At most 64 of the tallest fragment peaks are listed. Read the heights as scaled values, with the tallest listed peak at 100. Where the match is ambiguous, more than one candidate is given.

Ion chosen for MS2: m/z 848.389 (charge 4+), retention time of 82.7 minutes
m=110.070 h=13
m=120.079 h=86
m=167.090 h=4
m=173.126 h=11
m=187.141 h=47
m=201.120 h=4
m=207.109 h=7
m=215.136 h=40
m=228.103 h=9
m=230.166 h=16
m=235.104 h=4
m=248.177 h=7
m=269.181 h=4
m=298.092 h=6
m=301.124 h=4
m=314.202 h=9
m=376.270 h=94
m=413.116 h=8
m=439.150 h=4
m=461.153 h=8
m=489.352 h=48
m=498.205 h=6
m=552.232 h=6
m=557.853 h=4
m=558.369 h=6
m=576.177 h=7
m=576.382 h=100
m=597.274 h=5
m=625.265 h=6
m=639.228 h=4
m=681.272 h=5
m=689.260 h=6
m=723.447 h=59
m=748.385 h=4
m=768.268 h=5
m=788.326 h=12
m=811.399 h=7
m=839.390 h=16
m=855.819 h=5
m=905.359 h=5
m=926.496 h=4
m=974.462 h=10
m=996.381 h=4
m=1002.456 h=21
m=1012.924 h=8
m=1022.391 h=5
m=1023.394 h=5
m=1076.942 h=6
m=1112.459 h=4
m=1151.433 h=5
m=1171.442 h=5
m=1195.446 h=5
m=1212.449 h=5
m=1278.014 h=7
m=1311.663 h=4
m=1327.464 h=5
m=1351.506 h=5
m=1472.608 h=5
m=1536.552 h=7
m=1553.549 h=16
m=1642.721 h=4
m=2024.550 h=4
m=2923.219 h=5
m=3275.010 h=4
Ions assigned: 376.270 y(1) +K[TMT6plex]; 489.352 y(2) +I; 576.382 y(3) +S; 723.447 y(4) +F; 215.136 b(2) +TL; 314.202 b(3) +V; 839.390 b(7); 1002.456 b(8) +Y; 1472.608 b(12); 1642.721 b(14) +IG; 1076.942 b(18)(2+); 1112.459 b(19)(2+) +A; 1278.014 b(22)(2+) +ESD; 558.369 y(3)-18; 187.141 a(2); 811.399 a(7); 974.462 a(8); 173.126 internal-SI-28; 201.120 internal-SI; 207.109 internal-FS-28; 235.104 internal-FS; 298.092 internal-C[Carbamidomethyl]H; 301.124 internal-HY; 413.116 internal-DC[Carbamidomethyl]H; 439.150 internal-GHED; 461.153 internal-C[Carbamidomethyl]HY; 576.177 internal-DC[Carbamidomethyl]HY; 110.070 immonium H; 120.079 immonium F; 230.166 cleaved tag
Peptide call: TLVLDC[Carbamidomethyl]HYPEDEIGHEDEAESDIFSIK[TMT6plex], 90%
Mods: carbamidomethylation on C6 and a TMT 6/10/11-plex tag on K27 | Formula: C145[13C]4H225N34[15N]O53S | Backbone bonds with an ion: 13 of 26 | Protein match: Complement component 1 Q subcomponent-binding protein, mitochondrial (C1qbp, O35658) | Organism: Mus musculus | Neutral mass: 3389.527 Da | Stretches of unproven order: T1-L2, L4-H7, P9-E12, I13-G14, H15-E18, E20-D22

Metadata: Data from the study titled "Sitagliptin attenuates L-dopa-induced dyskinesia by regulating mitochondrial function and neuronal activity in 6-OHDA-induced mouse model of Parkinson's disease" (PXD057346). Source species: Mus musculus. Conditions of this sample: run type: fraction series; material: striatum; mixed conditions: vehicle + L-dopa and sitagliptin + L-dopa; fraction: fraction 01. The digest was prepared with trypsin. Instrument: Orbitrap Exploris 240; fragmentation: HCD.